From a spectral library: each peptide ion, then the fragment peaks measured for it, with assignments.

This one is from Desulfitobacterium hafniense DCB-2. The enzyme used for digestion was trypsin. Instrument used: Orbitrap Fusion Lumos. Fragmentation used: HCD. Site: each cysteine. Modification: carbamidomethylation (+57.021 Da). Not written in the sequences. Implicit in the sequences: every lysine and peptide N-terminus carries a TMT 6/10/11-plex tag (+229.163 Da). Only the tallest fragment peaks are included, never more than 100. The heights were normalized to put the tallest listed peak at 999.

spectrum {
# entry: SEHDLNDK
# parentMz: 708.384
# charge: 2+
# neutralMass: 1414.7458
mz:110.072 ab:78 [imm. H]
mz:155.126 ab:35
mz:156.123 ab:33
mz:158.130 ab:20
mz:158.136 ab:48
mz:159.134 ab:41
mz:173.150 ab:70
mz:175.157 ab:33
mz:176.160 ab:68
mz:176.166 ab:20
mz:178.252 ab:30
mz:186.153 ab:53
mz:188.160 ab:83
mz:221.104 ab:20
mz:230.171 ab:986 [cleaved tag]
mz:230.178 ab:50
mz:248.182 ab:21
mz:249.099 ab:35 [int EH-H2O]
mz:253.094 ab:89 [int HD]
mz:267.110 ab:38 [int EH]
mz:289.208 ab:101 [a1]
mz:313.245 ab:30
mz:317.203 ab:196 [b1]
mz:330.271 ab:31
mz:348.168 ab:20
mz:349.671 ab:24 [b4^2]
mz:364.126 ab:33 [int EHD-H2O]
mz:376.277 ab:793 [y1]
mz:382.137 ab:29 [int EHD]
mz:418.252 ab:230 [a2]
mz:428.236 ab:32 [b2-H2O]
mz:446.247 ab:468 [b2]
mz:460.244 ab:42
mz:469.169 ab:19
mz:474.278 ab:24 [y2-NH3]
mz:480.221 ab:17 [int HDLN]
mz:485.763 ab:49 [y6^2]
mz:491.305 ab:150 [y2]
mz:509.330 ab:32
mz:524.243 ab:21
mz:545.334 ab:43
mz:552.373 ab:21
mz:555.311 ab:161 [a3]
mz:571.296 ab:17
mz:573.329 ab:60
mz:580.368 ab:59
mz:583.306 ab:223 [b3]
mz:588.322 ab:45 [y3-NH3]
mz:595.249 ab:47
mz:600.333 ab:45
mz:601.318 ab:19
mz:605.348 ab:240 [y3]
mz:626.349 ab:53
mz:637.327 ab:30
mz:644.366 ab:71
mz:680.323 ab:40 [b4-H2O]
mz:698.333 ab:999 [b4]
mz:699.378 ab:144 [prec-H2O^2]
mz:699.871 ab:73 [prec-NH3^2]
mz:701.407 ab:16 [y4-NH3]
mz:718.433 ab:549 [y4]
mz:783.423 ab:44 [a5]
mz:811.418 ab:162 [b5]
mz:812.392 ab:18
mz:813.392 ab:24
mz:816.433 ab:30 [y5-NH3]
mz:828.445 ab:38
mz:833.460 ab:347 [y5]
mz:880.440 ab:24
mz:882.362 ab:23
mz:883.361 ab:28
mz:886.369 ab:23
mz:897.466 ab:35 [a6]
mz:925.461 ab:190 [b6]
mz:926.452 ab:26
mz:943.472 ab:17
mz:968.503 ab:31
mz:970.519 ab:255 [y6]
mz:1022.477 ab:44 [b7-H2O]
mz:1023.463 ab:33 [b7-NH3]
mz:1040.488 ab:566 [b7]
mz:1057.514 ab:24
mz:1058.499 ab:209
mz:1081.551 ab:30 [y7-H2O]
mz:1099.562 ab:89 [y7]
mz:1101.504 ab:32
mz:1105.525 ab:17
mz:1107.519 ab:21
mz:1168.584 ab:30
mz:1186.594 ab:188
mz:1222.598 ab:30
mz:1225.603 ab:23
mz:1228.609 ab:20
mz:1239.622 ab:49
mz:1240.611 ab:184
mz:1243.619 ab:123
mz:1257.633 ab:480
mz:1258.630 ab:624
mz:1260.640 ab:324
mz:1261.638 ab:402
}
Reliability: 0.99

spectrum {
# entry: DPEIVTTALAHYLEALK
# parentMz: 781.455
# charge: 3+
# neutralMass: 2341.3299
mz:101.056 ab:47
mz:101.164 ab:52
mz:101.177 ab:38
mz:101.186 ab:41
mz:107.023 ab:38
mz:107.041 ab:47
mz:109.447 ab:35
mz:110.069 ab:91
mz:110.072 ab:999 [imm. H]
mz:113.411 ab:40
mz:113.421 ab:46
mz:113.430 ab:51
mz:113.452 ab:46
mz:113.555 ab:45
mz:117.872 ab:47
mz:120.331 ab:47
mz:120.358 ab:57
mz:120.420 ab:53
mz:124.553 ab:45
mz:132.185 ab:49
mz:134.338 ab:52
mz:155.905 ab:60
mz:155.925 ab:55
mz:162.714 ab:49
mz:178.254 ab:673
mz:179.843 ab:62
mz:179.902 ab:71
mz:181.109 ab:102 [int AH-CO]
mz:185.093 ab:93
mz:192.530 ab:57
mz:209.104 ab:112 [int AH]
mz:209.757 ab:59
mz:210.168 ab:55
mz:217.657 ab:65
mz:227.104 ab:121 [int PE]
mz:227.617 ab:67
mz:227.647 ab:54
mz:227.693 ab:66
mz:230.171 ab:326 [cleaved tag]
mz:243.415 ab:61
mz:247.924 ab:56
mz:249.161 ab:76
mz:259.916 ab:59
mz:266.151 ab:78
mz:273.136 ab:167 [int HY-CO]
mz:273.214 ab:117
mz:297.288 ab:68
mz:301.131 ab:224 [int HY]
mz:327.754 ab:100
mz:340.187 ab:89 [int PEI]
mz:342.694 ab:112
mz:345.199 ab:487 [b1]
mz:372.169 ab:112 [int AHY]
mz:376.277 ab:466 [y1]
mz:386.035 ab:70
mz:392.228 ab:229
mz:433.747 ab:135
mz:442.752 ab:144
mz:475.266 ab:479
mz:484.271 ab:254
mz:489.363 ab:303 [y2]
mz:495.950 ab:68
mz:519.790 ab:423
mz:548.059 ab:65
mz:551.830 ab:96 [y7^2]
mz:560.400 ab:493 [y3]
mz:571.296 ab:546 [b3]
mz:600.395 ab:83
mz:656.384 ab:95 [a4]
mz:659.999 ab:82
mz:671.434 ab:132 [y4-H2O]
mz:684.380 ab:911 [b4]
mz:689.388 ab:101 [b11^2]
mz:689.443 ab:485 [y4]
mz:771.420 ab:72
mz:783.448 ab:699 [b5]
mz:802.527 ab:840 [y5]
mz:803.478 ab:75
mz:827.455 ab:86 [b13^2]
mz:844.797 ab:77
mz:866.485 ab:138 [b6-H2O]
mz:884.499 ab:216 [b6]
mz:890.044 ab:81
mz:941.518 ab:89
mz:965.590 ab:900 [y6]
mz:967.532 ab:283 [b7-H2O]
mz:985.543 ab:282 [b7]
mz:1028.581 ab:138 [a8]
mz:1038.572 ab:250 [b8-H2O]
mz:1056.582 ab:590 [b8]
mz:1102.650 ab:310 [y7]
mz:1169.665 ab:418 [b9]
mz:1173.689 ab:126 [y8]
mz:1240.703 ab:612 [b10]
mz:1907.485 ab:74
}
Reliability: 0.99

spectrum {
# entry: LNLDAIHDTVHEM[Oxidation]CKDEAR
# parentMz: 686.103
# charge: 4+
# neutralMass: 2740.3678
mz:110.072 ab:643 [imm. H]
mz:157.134 ab:22
mz:158.093 ab:24 [y1-NH3]
mz:166.062 ab:32
mz:175.120 ab:131 [y1]
mz:181.109 ab:28
mz:228.135 ab:23 [int NL]
mz:230.171 ab:152 [cleaved tag]
mz:235.084 ab:21
mz:246.157 ab:264 [y2]
mz:251.151 ab:27 [int IH]
mz:253.094 ab:241 [int HD]
mz:267.110 ab:41 [int HE]
mz:292.105 ab:21
mz:315.261 ab:34 [a1]
mz:336.132 ab:39 [int HDT-H2O]
mz:338.184 ab:24 [int TVH]
mz:343.210 ab:31
mz:343.256 ab:79 [b1]
mz:354.143 ab:55 [int HDT]
mz:357.190 ab:21 [y3-H2O]
mz:358.231 ab:21
mz:366.179 ab:32 [int IHD]
mz:375.201 ab:224 [y3]
mz:424.248 ab:25 [y5^2]
mz:425.216 ab:22
mz:435.201 ab:31
mz:452.892 ab:35
mz:453.211 ab:62 [int HDTV]
mz:457.300 ab:205 [b2]
mz:490.228 ab:21 [y4]
mz:503.801 ab:72 [b7^2]
mz:504.264 ab:30 [y6^2]
mz:542.390 ab:45 [a3]
mz:545.782 ab:73
mz:561.314 ab:183 [b8^2]
mz:570.385 ab:130 [b3]
mz:582.254 ab:22
mz:587.412 ab:21
mz:597.623 ab:22
mz:597.840 ab:21
mz:602.833 ab:109 [b9-H2O^2]
mz:603.626 ab:159
mz:610.304 ab:106 [y8-CH4SO^2]
mz:611.838 ab:84 [b9^2]
mz:613.427 ab:28
mz:624.959 ab:60 [y13^3]
mz:640.847 ab:28
mz:642.303 ab:28 [y8^2]
mz:648.841 ab:21
mz:652.368 ab:34 [b10-H2O^2]
mz:665.355 ab:25
mz:665.601 ab:43
mz:670.103 ab:163 [prec-CH4SO^4]
mz:670.354 ab:45 [prec-CH4SO^4 isotope]
mz:678.833 ab:305 [y9-CH4SO^2]
mz:684.410 ab:31
mz:710.833 ab:67 [y9^2]
mz:716.364 ab:25
mz:728.368 ab:101 [y10-CH4SO^2]
mz:728.455 ab:76 [a5]
mz:729.902 ab:28 [b11^2]
mz:755.449 ab:27
mz:756.449 ab:999 [b5]
mz:760.366 ab:29 [y10^2]
mz:768.404 ab:21
mz:769.885 ab:34
mz:777.893 ab:32
mz:778.892 ab:320 [y11-CH4SO^2]
mz:810.891 ab:89 [y11^2]
mz:811.408 ab:25
mz:827.399 ab:56
mz:836.405 ab:435 [y12-CH4SO^2]
mz:841.429 ab:23
mz:841.539 ab:130 [a6]
mz:845.407 ab:42
mz:847.488 ab:21 [y5]
mz:868.405 ab:106 [y12^2]
mz:869.534 ab:587 [b6]
mz:895.930 ab:29
mz:904.935 ab:248 [y13-CH4SO^2]
mz:936.935 ab:66 [y13^2]
mz:974.450 ab:21
mz:982.467 ab:39
mz:996.997 ab:23
mz:1006.593 ab:22 [b7]
mz:1007.518 ab:27 [y6]
mz:1073.530 ab:23
mz:1090.556 ab:86 [y7-CH4SO]
mz:1121.620 ab:52 [b8]
mz:1182.577 ab:26
mz:1198.530 ab:27
mz:1201.547 ab:31
mz:1219.599 ab:70 [y8-CH4SO]
mz:1297.609 ab:27
mz:1356.658 ab:58 [y9-CH4SO]
mz:1399.653 ab:22
mz:1401.658 ab:24
mz:1514.678 ab:21
mz:1516.684 ab:27
}
Reliability: 0.99

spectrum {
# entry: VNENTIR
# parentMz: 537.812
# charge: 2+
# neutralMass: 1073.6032
mz:101.103 ab:55
mz:101.113 ab:82
mz:101.116 ab:55
mz:102.055 ab:99 [imm. E]
mz:104.910 ab:55
mz:105.173 ab:67
mz:106.934 ab:57
mz:106.962 ab:53
mz:110.072 ab:262
mz:113.282 ab:64
mz:113.310 ab:77
mz:113.362 ab:60
mz:116.071 ab:183
mz:120.081 ab:95
mz:120.344 ab:55
mz:121.979 ab:67
mz:133.061 ab:313
mz:134.181 ab:71
mz:135.018 ab:71
mz:136.076 ab:199
mz:137.787 ab:66
mz:143.118 ab:81
mz:146.061 ab:87
mz:155.680 ab:76
mz:155.701 ab:96
mz:155.750 ab:89
mz:157.523 ab:75
mz:158.061 ab:124
mz:158.093 ab:130 [y1-NH3]
mz:170.594 ab:78
mz:171.113 ab:86
mz:175.087 ab:529
mz:175.120 ab:599 [y1]
mz:178.253 ab:948
mz:178.257 ab:91
mz:179.619 ab:134
mz:186.153 ab:87
mz:187.072 ab:235
mz:204.099 ab:117
mz:223.066 ab:97
mz:228.115 ab:206
mz:230.171 ab:753 [cleaved tag]
mz:230.178 ab:126
mz:239.105 ab:83
mz:247.693 ab:100
mz:287.193 ab:191
mz:288.205 ab:92 [y2]
mz:301.246 ab:157 [a1]
mz:329.754 ab:98
mz:339.183 ab:118
mz:376.277 ab:129
mz:407.250 ab:88
mz:415.252 ab:396
mz:424.073 ab:98
mz:424.899 ab:91
mz:443.284 ab:143 [b2]
mz:444.281 ab:103
mz:471.272 ab:116
mz:472.274 ab:999
mz:515.797 ab:107
mz:572.327 ab:161 [b3]
mz:620.468 ab:101
mz:626.347 ab:163
mz:642.380 ab:322
mz:652.365 ab:350
mz:668.188 ab:104
mz:670.376 ab:193
mz:686.370 ab:190 [b4]
mz:739.401 ab:107
mz:743.391 ab:143
mz:746.383 ab:268 [y6]
mz:759.424 ab:175 [a5]
mz:787.419 ab:332 [b5]
mz:845.453 ab:229
mz:872.449 ab:281
mz:899.461 ab:126
mz:916.489 ab:505
}
Reliability: 0.95